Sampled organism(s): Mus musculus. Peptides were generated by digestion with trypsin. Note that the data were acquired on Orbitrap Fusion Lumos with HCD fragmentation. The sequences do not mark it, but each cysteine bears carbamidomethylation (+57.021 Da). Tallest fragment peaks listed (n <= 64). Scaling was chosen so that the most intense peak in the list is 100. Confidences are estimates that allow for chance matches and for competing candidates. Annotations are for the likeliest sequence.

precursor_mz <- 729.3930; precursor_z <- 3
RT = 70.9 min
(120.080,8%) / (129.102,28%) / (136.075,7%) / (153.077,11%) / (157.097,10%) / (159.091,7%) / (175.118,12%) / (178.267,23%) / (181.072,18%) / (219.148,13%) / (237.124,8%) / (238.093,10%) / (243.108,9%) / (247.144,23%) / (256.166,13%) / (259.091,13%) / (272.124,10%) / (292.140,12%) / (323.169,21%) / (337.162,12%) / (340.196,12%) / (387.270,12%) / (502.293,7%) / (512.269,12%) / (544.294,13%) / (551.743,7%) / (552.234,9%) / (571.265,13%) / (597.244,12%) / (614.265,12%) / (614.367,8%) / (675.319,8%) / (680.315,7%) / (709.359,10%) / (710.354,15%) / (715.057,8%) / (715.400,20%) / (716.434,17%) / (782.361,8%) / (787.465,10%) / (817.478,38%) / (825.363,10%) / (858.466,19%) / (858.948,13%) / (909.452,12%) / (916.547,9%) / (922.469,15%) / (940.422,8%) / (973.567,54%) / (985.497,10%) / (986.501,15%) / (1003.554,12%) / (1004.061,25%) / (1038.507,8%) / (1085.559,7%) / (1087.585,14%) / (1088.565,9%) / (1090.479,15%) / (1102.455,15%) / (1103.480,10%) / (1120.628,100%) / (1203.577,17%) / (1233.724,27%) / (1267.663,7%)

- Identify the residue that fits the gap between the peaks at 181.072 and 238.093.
  The gap is 57.021, which matches glycine (G), residue mass 57.021.

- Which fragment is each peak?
  immonium F: 120.080
internal-GV-28: 129.102
immonium Y: 136.075
a1: 153.077
internal-GV: 157.097
y1: 175.118
b1: 181.072
b2: 238.093
b3: 337.162
internal-PNK: 340.196
y3: 387.270
y4: 502.293
b5-17: 597.244
b5: 614.265
y6: 716.434
y7: 817.478
b7: 825.363
y8: 916.547
y9: 973.567
y18(2+): 1003.554
y18(2+) 13C: 1004.061
y10: 1120.628
y11: 1233.724

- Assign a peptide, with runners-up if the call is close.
  (carb)-HGVYNPNKIFGVTTLDIVR
Reliability: 0.90

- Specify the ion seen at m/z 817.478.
  That peak, m/z 817.478, is y7: the last 7 residues (TTLDIVR), charge 1+.

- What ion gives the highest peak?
  m/z 1120.628 is labelled y10, which refers to the last 10 residues (FGVTTLDIVR), charge 1+.

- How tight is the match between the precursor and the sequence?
  Computed m/z 729.3954, giving -3.3 ppm error.

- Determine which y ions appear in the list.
  y1, y3, y4, y6, y7, y8, y9, y10, y11 and y18.